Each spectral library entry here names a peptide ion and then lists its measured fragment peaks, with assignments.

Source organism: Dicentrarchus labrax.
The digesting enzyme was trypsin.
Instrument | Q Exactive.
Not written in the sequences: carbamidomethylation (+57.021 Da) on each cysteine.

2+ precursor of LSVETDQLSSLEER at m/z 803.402
-----
120.0809|27
129.1023|20
136.0757|19
143.1181|15
147.1127|10
158.0928|7 y1-NH3+
159.1128|18 internal-SV-CO
171.0767|7
171.1128|10
173.1286|15 a2+
175.1191|27 y1+
183.1127|9 b2-H2O+
185.0928|6
187.1078|23 internal-SV
201.1233|48 b2+
213.0870|7
215.1402|7
219.1488|6
229.1182|25 internal-VE
240.1344|16
244.0926|8 internal-DQ
258.1450|17
282.1815|52 b3-H2O+
300.1921|9 b3+
301.1299|8
304.1615|20 y2+
311.1720|10 internal-QLS-H2O
312.1553|7 internal-VET-H2O
316.1499|9 internal-SVE
329.1810|9 internal-QLS
330.1665|7 internal-VET
338.2071|6
339.2022|6
345.1409|13 internal-TDQ
346.1254|9 internal-ETD
353.2176|6
399.1858|6
401.2394|9 internal-LSSL
424.2564|11
433.2042|16 y3+
546.2863|9 y4+
626.3971|9
633.3203|35 y5+
720.3508|100 y6+
736.0967|9
748.3568|8
755.3527|7 b7-H2O+
762.8723|8
833.4359|57 y7+
865.3870|9
944.4715|19 y8-NH3+
961.4928|42 y8+
976.4290|14
994.4329|20
1016.3671|6
1061.5220|14
1065.4689|23
1076.5222|44 y9+
1089.5109|9
1177.5715|71 y10+
1208.5999|9
1249.5896|12
1288.6124|10 y11-H2O+
1306.6150|33 y11+
-----
Estimated probability: 99%

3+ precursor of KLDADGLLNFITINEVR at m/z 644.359
-----
133.0432|3
136.0758|6
147.1129|3
169.1335|4
171.1125|3 internal-GL
175.1190|14 y1+
183.1492|6
187.1442|10 internal-IT-CO
197.1284|4 internal-IT-H2O
199.1805|5 internal-LL-CO
201.1234|4
204.1344|4
215.1391|12 internal-IT
227.1756|7 internal-LL
228.1343|8 internal-LN
231.0975|21
233.1649|5
234.1235|5 internal-NF-CO
243.1341|8
244.0926|6 internal-NE
257.1607|4 y2-NH3+
262.1187|4 internal-NF
274.1875|15 y2+
286.1395|3 internal-DGL
305.1822|7
330.1812|5
343.2343|3
357.1767|3 internal-INE
357.2128|3 b3+
362.1700|3
403.2298|3 y3+
468.2448|4
472.2034|3
500.2454|3 y4-NH3+
517.2729|23 y4+
539.2825|5
543.2761|5 b5+
545.7870|3
585.2864|3
600.2990|6 b6+
604.2983|4
630.3570|23 y5+
670.3243|3
685.3887|5 a7+
687.3619|5
695.3712|4 b7-H2O+
713.3828|33 b7+
727.3442|7
731.4041|100 y6+
798.4705|3 a8+
826.4666|18 b8+
844.4884|35 y7+
850.4156|7
887.3664|5
923.4865|5 b9-NH3+
940.5100|29 b9+
949.4878|3
958.4107|4
991.5602|9 y8+
1059.5796|3 a10+
1070.5558|3 b10-NH3+
1086.4700|4
1087.5774|14 b10+
1105.5984|6 y9+
-----
Estimated probability: 99%

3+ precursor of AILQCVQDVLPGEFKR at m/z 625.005
-----
129.1023|3
131.1179|5
133.0430|2 imm(C(cam))
155.0814|2 internal-PG
157.1335|35 a2+
175.1188|10 y1+
185.1284|19 b2+
187.1077|2
225.1231|2
228.1341|2 internal-VQ
232.1112|8 internal-CV-CO
242.1495|11 internal-LQ
244.0926|5 internal-QD
260.1062|5 internal-CV
272.0696|2
284.1236|3 internal-PGE
289.0962|4 internal-QC
298.2121|3 b3+
303.2136|1 y2+
311.1710|2
315.2385|1
343.1610|6 internal-VQD
367.2029|17 y6++
371.1371|3
388.1642|5 internal-QCV
402.1801|6 internal-LQC
410.2393|2
423.7442|2 y7++
426.2708|2 b4+
431.1918|2 internal-PGEF
450.2819|6 y3+
486.1652|2
501.2480|2 internal-LQCV
503.1912|8 internal-CVQD
559.2859|2 internal-PGEFK
574.2648|2
579.3240|3 y4+
586.3037|4 b5+
602.2596|3
613.2387|2
614.2224|6
631.2494|3
636.3456|12 y5+
685.3685|3 b6+
713.2914|2
715.3346|1
716.3718|4 y6-NH3+
724.3708|3 y12++
730.3154|1
733.3981|100 y6+
744.3337|5
779.3950|3 y13-H2O++
779.8920|4 y13-NH3++
813.4285|1 b7+
843.4008|2
844.9429|2 y14++
846.4821|21 y7+
928.4535|7 b8+
945.5503|9 y8+
1060.5770|12 y9+
1171.6130|3 y10-NH3+
1188.6360|12 y10+
1287.7058|4 y11+
1447.7334|3 y12+
-----
Estimated probability: 99%

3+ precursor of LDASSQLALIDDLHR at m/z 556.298
-----
120.0809|24
129.0659|13
129.1023|18
130.0864|13
136.0757|35
147.1127|23
157.1336|21 internal-LA-CO
159.0764|18 internal-AS
159.0914|7
169.1335|53
175.1189|47 y1+
183.1128|39
183.1491|7
185.1284|9 internal-LA
187.0714|12 internal-DA
197.1284|43
199.1804|20 internal-LI-CO
201.1055|15
201.1233|52 a2+
216.0978|30 internal-SQ
227.1755|8 internal-LI
229.1014|7
229.1182|69 b2+
244.0930|7
251.1025|11
262.1396|7
274.1032|7 internal-DAS
300.1553|9 b3+
303.1294|10 internal-SSQ
310.1755|12
312.1776|17 y2+
329.1816|10 internal-SQL
341.1813|8
381.2128|7
394.1237|7
425.2379|10
425.2618|41 y3+
457.2061|8
487.2505|7
507.2653|20
508.2388|7
521.2014|11
524.2781|16
540.2889|42 y4+
584.2696|6 b6-H2O+
589.2911|98
591.3499|12
597.3124|7
602.2776|15 b6+
607.3058|10
642.3810|8
655.3149|74 y5+
667.3463|17
704.3154|14
715.3629|6 b7+
720.3870|8
768.3986|91 y6+
817.4019|41
835.4141|8
881.4831|90 y7+
916.4695|29
952.5201|100 y8+
1013.5236|10
1065.6042|37 y9+
-----
Estimated probability: 99%